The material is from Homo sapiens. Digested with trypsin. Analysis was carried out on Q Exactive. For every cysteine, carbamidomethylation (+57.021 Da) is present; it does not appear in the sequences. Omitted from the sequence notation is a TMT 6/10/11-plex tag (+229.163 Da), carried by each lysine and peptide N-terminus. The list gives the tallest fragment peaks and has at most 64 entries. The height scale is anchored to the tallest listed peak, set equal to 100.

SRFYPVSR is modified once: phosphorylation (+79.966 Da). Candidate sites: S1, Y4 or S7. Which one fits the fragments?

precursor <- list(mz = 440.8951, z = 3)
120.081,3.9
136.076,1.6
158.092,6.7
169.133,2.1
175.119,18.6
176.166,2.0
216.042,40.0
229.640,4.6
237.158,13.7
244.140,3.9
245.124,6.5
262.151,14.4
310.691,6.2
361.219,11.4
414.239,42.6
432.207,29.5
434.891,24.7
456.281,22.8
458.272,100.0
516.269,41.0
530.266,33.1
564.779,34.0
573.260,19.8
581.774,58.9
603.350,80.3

The modified site is Y4, giving SRFY(+79.97)PVSR. Y4 accounts for b2^2+ at 237.158 and b3^2+ at 310.691, which S1 cannot do. Evidence: b4^2+ at 432.207, y4 at 458.272 and b6^2+ at 530.266. Fits Y4. Does not fit S7.

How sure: 0.99
Peak identities: [(175.12, "y1"), (262.15, "y2"), (361.22, "y3"), (458.27, "y4"), (229.64, "y4^2+"), (237.16, "b2^2+"), (310.69, "b3^2+"), (432.21, "b4^2+"), (530.27, "b6^2+"), (158.09, "y1-NH3"), (244.14, "y2-H2O"), (245.12, "y2-NH3"), (456.28, "b2-NH3"), (603.35, "b3-NH3"), (564.78, "b7-H2O^2+"), (434.89, "prec-H2O^3+"), (120.08, "immonium F"), (136.08, "immonium Y"), (216.04, "immonium Y(ph)")]